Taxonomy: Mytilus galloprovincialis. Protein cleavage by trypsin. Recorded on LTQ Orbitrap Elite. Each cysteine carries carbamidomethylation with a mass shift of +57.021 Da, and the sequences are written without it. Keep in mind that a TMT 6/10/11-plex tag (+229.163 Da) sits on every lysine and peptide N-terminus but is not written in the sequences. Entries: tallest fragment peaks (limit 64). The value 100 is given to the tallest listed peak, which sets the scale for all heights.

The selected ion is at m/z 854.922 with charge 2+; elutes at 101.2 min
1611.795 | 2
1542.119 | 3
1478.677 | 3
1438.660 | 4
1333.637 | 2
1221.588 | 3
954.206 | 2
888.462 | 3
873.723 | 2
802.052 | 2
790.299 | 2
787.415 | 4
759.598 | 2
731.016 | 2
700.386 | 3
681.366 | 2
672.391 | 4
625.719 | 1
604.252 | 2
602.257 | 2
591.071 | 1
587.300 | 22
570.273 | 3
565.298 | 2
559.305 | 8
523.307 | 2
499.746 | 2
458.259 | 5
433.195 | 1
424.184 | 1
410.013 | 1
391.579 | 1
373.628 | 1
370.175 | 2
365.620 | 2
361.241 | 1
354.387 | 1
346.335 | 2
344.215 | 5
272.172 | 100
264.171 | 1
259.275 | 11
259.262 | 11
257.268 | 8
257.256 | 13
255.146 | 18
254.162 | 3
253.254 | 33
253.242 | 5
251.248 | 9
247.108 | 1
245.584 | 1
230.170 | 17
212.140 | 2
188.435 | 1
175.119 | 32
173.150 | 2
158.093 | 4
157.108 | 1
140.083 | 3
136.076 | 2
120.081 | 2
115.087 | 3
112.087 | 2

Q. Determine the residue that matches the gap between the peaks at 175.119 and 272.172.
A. They sit 97.053 apart, and that matches proline (P) (residue mass 97.053).

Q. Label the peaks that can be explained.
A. 175.12 = y1 +R, 272.17 = y2 +P, 344.22 = b1 +N, 458.26 = b2 +N, 587.30 = b3 +E, 700.39 = b4 +I, 787.42 = b5 +S, 888.46 = b6 +T, 1221.59 = b9 +AFD, 157.11 = y1-H2O, 158.09 = y1-NH3, 254.16 = y2-H2O, 255.15 = y2-NH3, 370.18 = y3-NH3, 570.27 = b3-NH3, 559.31 = a3, 672.39 = a4, 112.09 = immonium R-NH3, 120.08 = immonium F, 230.17 = intact tag

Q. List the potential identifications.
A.
- NNEISTAFDTDPR, probability 0.99

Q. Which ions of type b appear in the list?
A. b1, b2, b3, b4, b5, b6 and b9.

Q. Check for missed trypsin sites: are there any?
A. None.

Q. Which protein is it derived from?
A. Multifunctional protein CAD (MGAL_10B027327, A0A8B6FPV1), residues 1438 to 1450.